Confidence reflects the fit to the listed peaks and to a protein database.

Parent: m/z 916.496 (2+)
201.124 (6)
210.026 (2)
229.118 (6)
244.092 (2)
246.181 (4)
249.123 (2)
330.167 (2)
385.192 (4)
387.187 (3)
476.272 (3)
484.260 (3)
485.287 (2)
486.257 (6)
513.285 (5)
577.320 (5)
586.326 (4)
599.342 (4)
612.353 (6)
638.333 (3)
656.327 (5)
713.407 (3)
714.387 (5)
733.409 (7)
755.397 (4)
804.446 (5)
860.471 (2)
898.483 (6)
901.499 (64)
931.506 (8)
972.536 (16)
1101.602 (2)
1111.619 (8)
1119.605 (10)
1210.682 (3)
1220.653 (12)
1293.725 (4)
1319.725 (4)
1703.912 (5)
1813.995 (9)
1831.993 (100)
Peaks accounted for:
246.18 → y2 +VK
476.27 → y4 +TE
577.32 → y5 +T
733.41 → y7 +GV
804.45 → y8 +A
901.50 → y9 +P
972.54 → y10 +A
1119.61 → y11 +F
1220.65 → y12 +T
1319.73 → y13 +V
1703.91 → y17
513.29 → b5
612.35 → b6 +V
713.41 → b7 +T
860.47 → b8 +F
931.51 → b9 +A
1101.60 → y11-H2O
485.29 → a5
1831.99 → prec
201.12 → internal VT
229.12 → internal EV
249.12 → internal TF
330.17 → internal TEV
385.19 → internal PGMV
484.26 → internal PGMVV
First choice: KPGMVVTFAPAGVTTEVK, 90%
Modifications: none
Monoisotopic mass: 1830.9914 Da
Bond coverage: 11 of 17
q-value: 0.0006
Protein match: Elongation factor 1-alpha (TEF1, P02994)
Location: 271-288
Residues whose order the peaks leave open: P2-V5, G12-V13, T15-E16, V17-K18

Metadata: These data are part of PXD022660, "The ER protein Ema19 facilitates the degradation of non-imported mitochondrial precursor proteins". Species in the dataset: Chlamydomonas reinhardtii and Saccharomyces cerevisiae. Recorded for this sample: material: cell lysate; medium: full medium with 2% glucose; extract: GFP-Trap co-immunoprecipitation, on-bead tryptic digest. Proteolysis: trypsin. For these measurements the instrument was Q Exactive HF. The peak lists were processed by MaxQuant, which moves fragments of known charge to their 1+ m/z.